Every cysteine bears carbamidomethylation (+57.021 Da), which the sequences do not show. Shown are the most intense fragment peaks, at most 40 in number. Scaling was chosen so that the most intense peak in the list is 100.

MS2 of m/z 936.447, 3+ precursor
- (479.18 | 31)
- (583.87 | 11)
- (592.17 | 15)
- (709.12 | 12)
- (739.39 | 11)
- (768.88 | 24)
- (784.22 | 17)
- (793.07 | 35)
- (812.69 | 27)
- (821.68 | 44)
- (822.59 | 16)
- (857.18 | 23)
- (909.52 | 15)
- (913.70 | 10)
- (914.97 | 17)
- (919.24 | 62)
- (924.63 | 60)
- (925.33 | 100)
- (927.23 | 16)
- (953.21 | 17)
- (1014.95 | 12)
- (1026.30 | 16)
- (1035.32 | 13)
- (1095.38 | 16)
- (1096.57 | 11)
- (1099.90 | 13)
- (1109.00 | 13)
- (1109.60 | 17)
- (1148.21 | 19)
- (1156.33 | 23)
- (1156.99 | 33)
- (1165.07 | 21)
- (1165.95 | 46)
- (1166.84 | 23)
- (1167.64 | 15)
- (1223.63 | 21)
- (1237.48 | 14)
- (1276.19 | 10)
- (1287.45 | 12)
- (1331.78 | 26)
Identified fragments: no assignments
Candidate peptides: no peptide assigned
Measured neutral mass: 2806.319 Da

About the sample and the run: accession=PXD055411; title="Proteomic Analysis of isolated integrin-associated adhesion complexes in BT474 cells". The sample was obtained from Homo sapiens. Conditions of this sample: strain: BT474; material: isolated integrin-associated adhesion complexes. Run on LTQ FT. Fragment m/z values are accurate only to about 0.5.